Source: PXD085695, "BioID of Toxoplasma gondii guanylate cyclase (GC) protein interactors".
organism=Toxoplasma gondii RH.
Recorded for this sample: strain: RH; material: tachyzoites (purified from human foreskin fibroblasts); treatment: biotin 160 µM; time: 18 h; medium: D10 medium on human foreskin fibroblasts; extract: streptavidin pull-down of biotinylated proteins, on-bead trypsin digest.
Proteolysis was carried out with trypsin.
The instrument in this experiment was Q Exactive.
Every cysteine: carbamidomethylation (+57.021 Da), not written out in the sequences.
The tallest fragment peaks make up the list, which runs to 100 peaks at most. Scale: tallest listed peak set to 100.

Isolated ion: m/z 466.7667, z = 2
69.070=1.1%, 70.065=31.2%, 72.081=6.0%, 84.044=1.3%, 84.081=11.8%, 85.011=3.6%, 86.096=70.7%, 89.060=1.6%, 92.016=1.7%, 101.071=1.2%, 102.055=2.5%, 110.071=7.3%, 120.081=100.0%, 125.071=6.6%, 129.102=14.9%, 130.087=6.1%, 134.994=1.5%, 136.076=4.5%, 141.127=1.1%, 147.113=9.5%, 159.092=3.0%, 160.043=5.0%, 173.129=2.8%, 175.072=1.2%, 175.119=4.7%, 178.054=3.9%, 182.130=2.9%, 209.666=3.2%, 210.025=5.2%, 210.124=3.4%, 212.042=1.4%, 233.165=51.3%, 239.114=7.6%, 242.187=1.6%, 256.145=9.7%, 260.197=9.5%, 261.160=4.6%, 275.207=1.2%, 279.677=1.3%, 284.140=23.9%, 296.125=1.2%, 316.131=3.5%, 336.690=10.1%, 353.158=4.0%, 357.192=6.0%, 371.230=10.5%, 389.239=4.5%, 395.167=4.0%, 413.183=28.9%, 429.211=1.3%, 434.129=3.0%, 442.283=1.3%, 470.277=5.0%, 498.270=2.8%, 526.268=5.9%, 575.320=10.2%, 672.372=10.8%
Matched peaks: 147.11 is y1 +K, 260.20 is y2 +L, 389.24 is y3 +E, 575.32 is y4 +W, 672.37 is y5 +P, 336.69 is y5++, 261.16 is b2 +FL, 129.10 is y1-H2O, 130.09 is y1-NH3, 242.19 is y2-H2O, 371.23 is y3-H2O, 233.17 is a2, 256.15 is int(PW-CO), 284.14 is int(PW), 316.13 is int(WE), 413.18 is int(PWE), 429.21 is int(WEL), 526.27 is int(LPWE), 70.07 is imm P, 84.04 is imm E-H2O, 84.08 is imm K-NH3, 86.10 is imm L/I, 102.06 is imm E, 120.08 is imm F, 159.09 is imm W
Top hit: FLPWELK
Match confidence: firm, 99%
Molecular formula: C48H69N9O10 | Intensity explained: 80% | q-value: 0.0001 | Measured neutral mass: 931.519 Da